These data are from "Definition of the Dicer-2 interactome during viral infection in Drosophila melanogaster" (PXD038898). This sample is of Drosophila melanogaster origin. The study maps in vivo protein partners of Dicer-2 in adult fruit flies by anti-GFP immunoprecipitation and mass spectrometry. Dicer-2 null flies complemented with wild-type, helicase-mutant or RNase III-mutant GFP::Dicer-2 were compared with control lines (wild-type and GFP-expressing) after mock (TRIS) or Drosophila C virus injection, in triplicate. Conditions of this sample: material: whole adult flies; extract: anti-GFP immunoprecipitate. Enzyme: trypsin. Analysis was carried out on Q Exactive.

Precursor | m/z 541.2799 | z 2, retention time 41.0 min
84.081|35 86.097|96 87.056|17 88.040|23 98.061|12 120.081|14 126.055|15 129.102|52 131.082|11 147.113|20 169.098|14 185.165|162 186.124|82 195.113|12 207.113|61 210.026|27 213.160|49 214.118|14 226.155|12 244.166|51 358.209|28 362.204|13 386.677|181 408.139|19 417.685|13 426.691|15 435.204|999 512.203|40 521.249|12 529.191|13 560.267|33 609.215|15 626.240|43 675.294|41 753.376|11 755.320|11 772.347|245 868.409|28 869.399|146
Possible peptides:
1. LVPPDSDNPK - firm
Modifications: none
Theoretical neutral mass: 1080.5451 Da
Precursor mass error: +0.1 ppm
Matched intensity: 87%
Cleavages seen: 7 of 9
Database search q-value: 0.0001
Assigned peaks: 84.081 K-NH3 immonium, 86.097 L/I immonium, 87.056 N immonium, 88.040 D immonium, 129.102 y1-H2O, 147.113 y1, 185.165 a2, 195.113 int(PP), 213.160 b2, 226.155 y2-H2O, 244.166 y2, 358.209 y3, 386.677 y7++, 426.691 y8-NH3++, 435.204 y8++, 512.203 int(PPDSD), 529.191 int(PDSDN), 560.267 y5, 626.240 int(PPDSDN), 675.294 y6, 755.320 y7-NH3, 772.347 y7, 869.399 y8